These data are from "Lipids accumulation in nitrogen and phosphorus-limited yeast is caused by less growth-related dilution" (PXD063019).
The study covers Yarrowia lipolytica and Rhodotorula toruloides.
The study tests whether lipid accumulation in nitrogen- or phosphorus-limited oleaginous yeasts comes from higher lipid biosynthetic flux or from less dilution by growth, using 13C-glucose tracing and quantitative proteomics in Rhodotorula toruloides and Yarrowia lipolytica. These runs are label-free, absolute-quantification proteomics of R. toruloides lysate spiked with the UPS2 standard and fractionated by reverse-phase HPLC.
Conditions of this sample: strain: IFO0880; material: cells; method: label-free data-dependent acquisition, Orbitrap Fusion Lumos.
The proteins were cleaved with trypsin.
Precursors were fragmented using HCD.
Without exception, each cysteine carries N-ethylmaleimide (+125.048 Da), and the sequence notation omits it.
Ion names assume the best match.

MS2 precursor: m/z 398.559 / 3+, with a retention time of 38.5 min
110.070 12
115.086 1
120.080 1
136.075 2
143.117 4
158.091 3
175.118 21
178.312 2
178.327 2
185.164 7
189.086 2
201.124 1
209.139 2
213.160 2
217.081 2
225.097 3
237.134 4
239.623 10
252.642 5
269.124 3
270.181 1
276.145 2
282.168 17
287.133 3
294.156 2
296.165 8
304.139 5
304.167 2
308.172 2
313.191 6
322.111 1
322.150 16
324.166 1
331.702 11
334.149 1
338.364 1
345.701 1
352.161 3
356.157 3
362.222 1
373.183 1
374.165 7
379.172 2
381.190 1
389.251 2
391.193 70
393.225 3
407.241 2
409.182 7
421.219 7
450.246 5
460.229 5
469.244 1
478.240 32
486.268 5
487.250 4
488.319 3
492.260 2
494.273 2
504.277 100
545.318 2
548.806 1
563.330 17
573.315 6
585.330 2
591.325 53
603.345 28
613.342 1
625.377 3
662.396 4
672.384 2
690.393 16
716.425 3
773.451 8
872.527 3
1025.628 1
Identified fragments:
y1 +R	175.118
y3 +SE	391.193
y4 +L	504.277
y4++	252.642
y5 +V	603.345
y6 +L	716.425
y7 +G	773.451
y8 +V	872.527
y10++ +SH	548.806
b3 +PSH	322.150
b4 +V	421.219
b5 +G	478.240
b5++	239.623
b6 +L	591.325
b6++	296.165
b7 +V	690.393
b7++	345.701
y1-NH3	158.091
y2-NH3	287.133
y3-H2O	373.183
y3-NH3	374.165
y4-H2O	486.268
y4-NH3	487.250
y5-H2O	585.330
b3-H2O	304.139
b5-H2O	460.229
b6-H2O	573.315
b7-H2O	672.384
a3	294.156
a4	393.225
a5	450.246
a6	563.330
a7	662.396
internal LV-CO	185.164
internal SE-CO	189.086
internal LS	201.124
internal HV-CO	209.139
internal LV	213.160
internal SE	217.081
internal SH	225.097
internal HV	237.134
internal VGL	270.181
internal SHV	324.166
internal SHVG	381.190
internal HVGL	407.241
H immonium	110.070
ID: PSHVGLVLSER (confidence 99%)
Mods: none
Monoisotopic mass: 1192.6564 Da
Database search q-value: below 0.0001
Precursor neutral mass: 1192.655 Da